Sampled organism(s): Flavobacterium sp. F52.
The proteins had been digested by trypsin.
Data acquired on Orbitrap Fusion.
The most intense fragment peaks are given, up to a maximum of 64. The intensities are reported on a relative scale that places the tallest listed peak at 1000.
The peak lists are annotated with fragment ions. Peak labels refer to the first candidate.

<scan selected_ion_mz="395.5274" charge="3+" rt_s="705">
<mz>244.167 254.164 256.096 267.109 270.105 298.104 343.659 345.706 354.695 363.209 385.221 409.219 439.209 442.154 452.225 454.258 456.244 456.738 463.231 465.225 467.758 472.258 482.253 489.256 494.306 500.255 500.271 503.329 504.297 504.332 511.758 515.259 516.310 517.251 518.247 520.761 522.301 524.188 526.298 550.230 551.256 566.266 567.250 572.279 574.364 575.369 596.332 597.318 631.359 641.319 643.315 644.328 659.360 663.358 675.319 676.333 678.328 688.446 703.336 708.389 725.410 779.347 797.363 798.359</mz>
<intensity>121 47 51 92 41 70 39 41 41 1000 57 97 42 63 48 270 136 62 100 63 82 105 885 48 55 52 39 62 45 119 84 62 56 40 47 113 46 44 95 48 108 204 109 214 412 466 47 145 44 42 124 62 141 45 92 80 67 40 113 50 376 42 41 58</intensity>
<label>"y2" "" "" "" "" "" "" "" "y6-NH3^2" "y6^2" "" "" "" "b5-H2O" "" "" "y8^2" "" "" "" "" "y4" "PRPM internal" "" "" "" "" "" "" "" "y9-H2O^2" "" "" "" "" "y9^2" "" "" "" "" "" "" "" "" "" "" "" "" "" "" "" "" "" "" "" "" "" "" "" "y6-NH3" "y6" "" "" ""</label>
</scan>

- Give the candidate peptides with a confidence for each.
  GSEADPRPMPK (confident, 99%)

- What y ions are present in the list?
  y2, y4, y6, y8 and y9.

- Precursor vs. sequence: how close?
  We calculate m/z 395.5291, so the error is -4.4 ppm.

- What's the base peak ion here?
  The peak at m/z 363.209 comes from y6^2, that is, the last 6 residues (PRPMPK), charge 2+.